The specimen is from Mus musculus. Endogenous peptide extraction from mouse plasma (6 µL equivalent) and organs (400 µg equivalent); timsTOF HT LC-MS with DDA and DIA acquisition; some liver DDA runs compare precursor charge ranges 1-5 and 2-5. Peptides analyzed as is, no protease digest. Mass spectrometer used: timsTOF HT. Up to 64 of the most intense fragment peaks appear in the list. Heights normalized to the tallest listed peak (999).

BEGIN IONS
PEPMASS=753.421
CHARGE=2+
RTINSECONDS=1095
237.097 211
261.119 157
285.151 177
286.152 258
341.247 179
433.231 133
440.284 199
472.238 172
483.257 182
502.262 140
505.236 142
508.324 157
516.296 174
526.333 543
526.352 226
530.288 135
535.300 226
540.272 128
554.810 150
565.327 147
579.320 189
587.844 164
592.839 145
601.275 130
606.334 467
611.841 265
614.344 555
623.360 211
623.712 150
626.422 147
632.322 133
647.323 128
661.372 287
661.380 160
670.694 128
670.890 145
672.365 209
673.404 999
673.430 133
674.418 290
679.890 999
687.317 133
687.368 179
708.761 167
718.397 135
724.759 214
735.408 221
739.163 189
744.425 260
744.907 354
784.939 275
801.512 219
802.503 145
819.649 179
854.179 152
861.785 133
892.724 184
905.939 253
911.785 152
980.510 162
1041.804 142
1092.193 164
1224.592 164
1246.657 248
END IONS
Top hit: ANVKIFKSQGTALE
Assignment confidence: firm, 99%
Other candidates: none in contention
Bond coverage: 8 of 13
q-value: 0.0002
From protein: Malate dehydrogenase, cytoplasmic (Mdh1, P14152)
Order not shown by the fragments: A1-V3, K4-I5, S8-G10
Peak annotations: b3 at 285.151, y4 at 433.231, y5-H2O at 472.238, b5-H2O at 508.324, b5 at 526.333, b11-NH3^2+ at 579.320, b11^2+ at 587.844, y6-NH3 at 601.275, b12-H2O^2+ at 614.344, b12^2+ at 623.360, b13-H2O^2+ at 670.890, b6 at 673.404, b13^2+ at 679.890, prec-H2O^2+ at 744.425, prec-NH3^2+ at 744.907, b7 at 801.512, y9 at 980.510